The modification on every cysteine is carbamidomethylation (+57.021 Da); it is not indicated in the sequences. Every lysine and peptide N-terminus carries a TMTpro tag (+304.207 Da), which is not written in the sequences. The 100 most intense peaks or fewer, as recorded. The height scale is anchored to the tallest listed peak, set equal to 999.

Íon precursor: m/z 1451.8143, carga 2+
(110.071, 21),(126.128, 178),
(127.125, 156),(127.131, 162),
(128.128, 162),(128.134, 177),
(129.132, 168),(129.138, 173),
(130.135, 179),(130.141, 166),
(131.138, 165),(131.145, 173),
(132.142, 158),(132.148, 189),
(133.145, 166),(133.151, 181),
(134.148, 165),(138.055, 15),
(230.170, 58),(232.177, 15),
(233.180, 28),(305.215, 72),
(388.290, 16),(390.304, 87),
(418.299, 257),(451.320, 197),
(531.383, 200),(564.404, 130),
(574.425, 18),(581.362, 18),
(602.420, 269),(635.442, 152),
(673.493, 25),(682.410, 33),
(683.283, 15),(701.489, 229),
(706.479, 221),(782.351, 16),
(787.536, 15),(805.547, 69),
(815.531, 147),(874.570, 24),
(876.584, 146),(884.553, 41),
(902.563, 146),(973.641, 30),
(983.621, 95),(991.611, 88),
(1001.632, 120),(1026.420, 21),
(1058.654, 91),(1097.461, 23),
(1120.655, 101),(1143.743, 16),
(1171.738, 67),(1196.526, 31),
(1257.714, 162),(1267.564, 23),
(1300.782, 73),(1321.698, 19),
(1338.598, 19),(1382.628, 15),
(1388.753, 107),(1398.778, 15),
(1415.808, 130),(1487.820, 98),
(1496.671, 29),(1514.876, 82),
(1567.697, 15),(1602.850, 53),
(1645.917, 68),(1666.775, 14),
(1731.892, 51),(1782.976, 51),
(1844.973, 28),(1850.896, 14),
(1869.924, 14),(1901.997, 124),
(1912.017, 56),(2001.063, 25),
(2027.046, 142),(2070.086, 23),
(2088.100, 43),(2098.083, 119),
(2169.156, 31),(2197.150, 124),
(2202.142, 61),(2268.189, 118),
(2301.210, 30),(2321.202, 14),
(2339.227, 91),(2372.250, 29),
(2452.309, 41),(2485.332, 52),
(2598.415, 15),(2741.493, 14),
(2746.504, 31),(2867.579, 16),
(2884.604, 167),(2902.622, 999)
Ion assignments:
y1 +K 451.32
y2 +L 564.40
y3 +A 635.44
y4 +A 706.48
y5 +V 805.55
y6 +A 876.58
y7 +D 991.61
y8 +E 1120.66
y9 +H 1257.71
y10 +M 1388.75
y11 +V 1487.82
y12 +D 1602.85
y13 +E 1731.89
y14 +L 1844.97
y15 +G 1902.00
y16 +V 2001.06
y17 +S 2088.10
y18 +N 2202.14
y19 +V 2301.21
y20 +A 2372.25
y21 +L 2485.33
b1 +I 418.30
b2 +L 531.38
b3 +A 602.42
b4 +V 701.49
b5 +N 815.53
b6 +S 902.56
b7 +V 1001.63
b8 +G 1058.65
b9 +L 1171.74
b10 +E 1300.78
b11 +D 1415.81
b12 +V 1514.88
b13 +M 1645.92
b14 +H 1782.98
b15 +E 1912.02
b16 +D 2027.05
b17 +A 2098.08
b18 +V 2197.15
b19 +A 2268.19
b20 +A 2339.23
b21 +L 2452.31
y17-H2O 2070.09
b6-H2O 884.55
b7-H2O 983.62
b11-NH3 1398.78
b20-H2O 2321.20
a1 390.30
a3 574.43
a4 673.49
a5 787.54
a6 874.57
a7 973.64
a9 1143.74
a18 2169.16
parent 2902.62
immonium H 110.07
cleaved tag 305.22
reporter ion 126.13
reporter ion 127.13
reporter ion 127.13
reporter ion 128.13
reporter ion 128.13
reporter ion 129.13
reporter ion 129.14
reporter ion 130.14
reporter ion 130.14
reporter ion 131.14
reporter ion 131.15
reporter ion 132.14
reporter ion 132.15
reporter ion 133.15
reporter ion 133.15
reporter ion 134.15
Possible sequences:
- ILAVNSVGLEDVMHEDAVAALK (0.99)
Chemical formula: C116[13C]14H218N28[15N]4O39S; Bond coverage: 21 of 21; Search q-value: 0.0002; Organism: Rattus norvegicus; Residues whose order the peaks leave open: none

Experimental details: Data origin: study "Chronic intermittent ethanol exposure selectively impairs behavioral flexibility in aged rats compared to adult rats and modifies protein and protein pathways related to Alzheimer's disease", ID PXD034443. The origin of the sample is Rattus norvegicus. Enzyme used for proteolysis: trypsin. Spectrometer: Q Exactive HF.